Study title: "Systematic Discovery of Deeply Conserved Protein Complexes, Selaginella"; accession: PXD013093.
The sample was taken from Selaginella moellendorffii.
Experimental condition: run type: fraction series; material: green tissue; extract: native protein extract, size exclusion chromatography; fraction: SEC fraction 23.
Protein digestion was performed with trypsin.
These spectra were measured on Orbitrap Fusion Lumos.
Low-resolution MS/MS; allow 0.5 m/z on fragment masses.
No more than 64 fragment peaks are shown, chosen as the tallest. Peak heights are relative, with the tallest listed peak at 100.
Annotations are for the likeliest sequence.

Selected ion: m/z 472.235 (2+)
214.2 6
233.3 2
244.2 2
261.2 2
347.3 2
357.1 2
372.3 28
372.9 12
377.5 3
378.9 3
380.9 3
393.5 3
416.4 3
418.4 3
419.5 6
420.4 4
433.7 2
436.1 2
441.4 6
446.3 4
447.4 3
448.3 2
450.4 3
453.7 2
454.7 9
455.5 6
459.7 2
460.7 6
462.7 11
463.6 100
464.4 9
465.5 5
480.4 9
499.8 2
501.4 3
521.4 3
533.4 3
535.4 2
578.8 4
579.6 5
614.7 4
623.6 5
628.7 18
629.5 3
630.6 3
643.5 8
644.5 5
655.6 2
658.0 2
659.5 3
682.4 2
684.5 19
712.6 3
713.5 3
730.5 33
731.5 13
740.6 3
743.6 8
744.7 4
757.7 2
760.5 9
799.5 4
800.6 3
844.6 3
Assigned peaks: 214.2 (b2), 393.5 (y3), 446.3 (b4-H2O), 463.6 (precursor-H2O^2+), 480.4 (y4), 533.4 (b5-H2O), 643.5 (y5), 644.5 (y5 isotope), 712.6 (y6-H2O), 730.5 (y6), 731.5 (y6 isotope), 844.6 (y7)
Ranking:
1. VNSYSAFR | 99%
Formula: C42H62N12O13
Monoisotopic mass: 942.4559 Da
Explained intensity: 42%
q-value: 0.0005
Order not shown by the fragments: A6-R8